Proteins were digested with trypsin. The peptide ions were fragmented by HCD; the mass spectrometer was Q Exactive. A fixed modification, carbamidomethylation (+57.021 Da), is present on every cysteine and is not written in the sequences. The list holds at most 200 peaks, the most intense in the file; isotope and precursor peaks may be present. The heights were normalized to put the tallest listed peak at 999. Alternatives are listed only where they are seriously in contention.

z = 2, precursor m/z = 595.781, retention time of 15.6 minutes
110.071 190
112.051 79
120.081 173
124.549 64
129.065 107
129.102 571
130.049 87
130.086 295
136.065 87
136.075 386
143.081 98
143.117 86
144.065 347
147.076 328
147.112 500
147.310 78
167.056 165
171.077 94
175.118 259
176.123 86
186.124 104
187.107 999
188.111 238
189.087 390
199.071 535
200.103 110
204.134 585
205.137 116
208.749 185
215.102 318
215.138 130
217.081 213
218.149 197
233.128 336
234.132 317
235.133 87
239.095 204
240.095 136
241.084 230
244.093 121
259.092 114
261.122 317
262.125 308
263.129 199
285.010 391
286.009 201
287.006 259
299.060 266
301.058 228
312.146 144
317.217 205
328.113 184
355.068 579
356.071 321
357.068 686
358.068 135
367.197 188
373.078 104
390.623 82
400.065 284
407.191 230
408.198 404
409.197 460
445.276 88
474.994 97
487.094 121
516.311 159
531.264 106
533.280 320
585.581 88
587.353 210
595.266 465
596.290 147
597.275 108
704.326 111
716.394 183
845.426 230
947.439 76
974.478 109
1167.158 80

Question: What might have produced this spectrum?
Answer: {"DTEEEAAQVAK": "confident"}

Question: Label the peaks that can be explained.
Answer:
- 129.10: y1-H2O
- 130.09: y1-NH3
- 147.11: y1
- 189.09: a2
- 199.07: b2-H2O
- 217.08: b2
- 218.15: y2
- 317.22: y3
- 328.11: b3-H2O
- 445.28: y4
- 516.31: y5
- 587.35: y6
- 716.39: y7
- 845.43: y8
- 974.48: y9

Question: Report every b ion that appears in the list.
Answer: b2.

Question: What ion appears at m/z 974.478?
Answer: You are looking at y9 at m/z 974.478, which corresponds to the last 9 residues (EEEAAQVAK), charge 1+.